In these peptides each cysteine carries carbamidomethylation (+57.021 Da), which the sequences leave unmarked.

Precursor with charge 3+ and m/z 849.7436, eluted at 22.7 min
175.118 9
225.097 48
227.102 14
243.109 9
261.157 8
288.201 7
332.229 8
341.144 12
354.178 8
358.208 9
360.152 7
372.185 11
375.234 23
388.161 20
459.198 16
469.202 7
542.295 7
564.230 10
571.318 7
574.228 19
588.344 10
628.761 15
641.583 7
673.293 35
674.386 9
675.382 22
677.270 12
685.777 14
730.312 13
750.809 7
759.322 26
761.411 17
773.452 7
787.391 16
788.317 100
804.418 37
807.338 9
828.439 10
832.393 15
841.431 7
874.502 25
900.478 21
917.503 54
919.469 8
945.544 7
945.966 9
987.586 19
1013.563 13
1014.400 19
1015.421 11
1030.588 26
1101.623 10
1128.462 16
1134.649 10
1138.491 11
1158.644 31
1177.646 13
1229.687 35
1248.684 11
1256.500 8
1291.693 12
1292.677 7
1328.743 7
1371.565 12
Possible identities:
#1 SHYADVDPENQNFLLESNVGK(+43.01)K | 85%
Elemental formula: C110H167N31O39
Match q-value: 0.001
Protein's organism: Canis lupus
Order not shown by the fragments: S1-H2, P8-E9, N18-V19, G20-K22
Peak assignments:
175.118 9 unknown
225.097 48 b2
227.102 14 int PE
243.109 9 int NQ
261.157 8 int FL
288.201 7 unknown
332.229 8 unknown
341.144 12 int PEN
354.178 8 unknown
358.208 9 y3-NH3
360.152 7 unknown
372.185 11 unknown
375.234 23 y3
388.161 20 b3
459.198 16 b4
469.202 7 int PENQ
542.295 7 unknown
564.230 10 unknown
571.318 7 y5-NH3
574.228 19 b5
588.344 10 y5
628.761 15 b11++
641.583 7 unknown
673.293 35 b6
674.386 9 unknown
675.382 22 y6
677.270 12 b12-NH3++
685.777 14 b12++
730.312 13 int PENQNF
750.809 7 b13-NH3++
759.322 26 b13++
761.411 17 unknown
773.452 7 unknown
787.391 16 y7-NH3
788.317 100 b7
804.418 37 y7
807.338 9 b14-NH3++
828.439 10 unknown
832.393 15 unknown
841.431 7 unknown
874.502 25 unknown
900.478 21 y8-NH3
917.503 54 y8
919.469 8 unknown
945.544 7 unknown
945.966 9 unknown
987.586 19 unknown
1013.563 13 y9-NH3
1014.400 19 b9
1015.421 11 unknown
1030.588 26 y9
1101.623 10 unknown
1128.462 16 b10
1134.649 10 unknown
1138.491 11 unknown
1158.644 31 unknown
1177.646 13 y10
1229.687 35 unknown
1248.684 11 unknown
1256.500 8 b11
1291.693 12 y11
1292.677 7 unknown
1328.743 7 unknown
1371.565 12 unknown

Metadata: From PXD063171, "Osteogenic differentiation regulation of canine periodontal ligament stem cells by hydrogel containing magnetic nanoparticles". The specimen is from Canis lupus lupus. Proteins extracted in urea/TEAB with protease inhibitor (EasyPep kit), reduced with TCEP, alkylated with iodoacetamide, digested 3 h, cleaned up, dried and resuspended in 0.1% formic acid; analysed on a Q Exactive. Recorded for this sample: material: periodontal ligament stem cells. Digestion of the proteins employed trypsin. Instrument: Q Exactive.